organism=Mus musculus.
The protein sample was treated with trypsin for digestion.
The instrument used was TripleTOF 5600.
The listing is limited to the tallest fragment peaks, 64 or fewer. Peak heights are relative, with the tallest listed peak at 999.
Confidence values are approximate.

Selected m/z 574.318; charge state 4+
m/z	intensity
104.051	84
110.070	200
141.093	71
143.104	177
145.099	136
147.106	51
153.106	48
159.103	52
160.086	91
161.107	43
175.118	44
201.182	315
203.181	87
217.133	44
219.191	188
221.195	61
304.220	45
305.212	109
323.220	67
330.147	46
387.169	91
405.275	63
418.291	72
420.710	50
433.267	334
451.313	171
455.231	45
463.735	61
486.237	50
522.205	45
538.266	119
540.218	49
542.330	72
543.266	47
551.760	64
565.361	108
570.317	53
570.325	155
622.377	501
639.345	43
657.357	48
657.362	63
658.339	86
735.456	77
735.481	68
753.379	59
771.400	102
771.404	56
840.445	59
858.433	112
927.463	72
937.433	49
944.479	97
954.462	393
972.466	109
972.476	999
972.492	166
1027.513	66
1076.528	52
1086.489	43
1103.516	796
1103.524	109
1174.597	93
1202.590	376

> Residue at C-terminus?
K, that is, lysine.

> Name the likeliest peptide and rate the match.
[iTRAQ8plex]-QHSNSNMVIMLIGNK[iTRAQ8plex] (confidence 99%)

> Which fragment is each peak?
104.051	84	immonium M
110.070	200	immonium H
141.093	71	?
143.104	177	?
145.099	136	?
147.106	51	?
153.106	48	?
159.103	52	?
160.086	91	?
161.107	43	?
175.118	44	?
201.182	315	?
203.181	87	?
217.133	44	?
219.191	188	?
221.195	61	?
304.220	45	?
305.212	109	cleaved tag
323.220	67	?
330.147	46	?
387.169	91	?
405.275	63	a1
418.291	72	?
420.710	50	b5-H2O++
433.267	334	b1
451.313	171	y1
455.231	45	?
463.735	61	?
486.237	50	?
522.205	45	?
538.266	119	?
540.218	49	?
542.330	72	a2
543.266	47	b7-H2O++
551.760	64	?
565.361	108	y2
570.317	53	?
570.325	155	b2
622.377	501	y3
639.345	43	b3-H2O
657.357	48	?
657.362	63	b3
658.339	86	b9++
735.456	77	y4
735.481	68	?
753.379	59	?
771.400	102	b11-H2O++
771.404	56	b4
840.445	59	?
858.433	112	b5
927.463	72	?
937.433	49	?
944.479	97	a6
954.462	393	b6-H2O
972.466	109	?
972.476	999	b6
972.492	166	?
1027.513	66	?
1076.528	52	?
1086.489	43	b7-NH3
1103.516	796	?
1103.524	109	b7
1174.597	93	a8
1202.590	376	b8

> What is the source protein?
Ras-related protein Rab-2A (Rab2a, P53994), residues 106 to 120.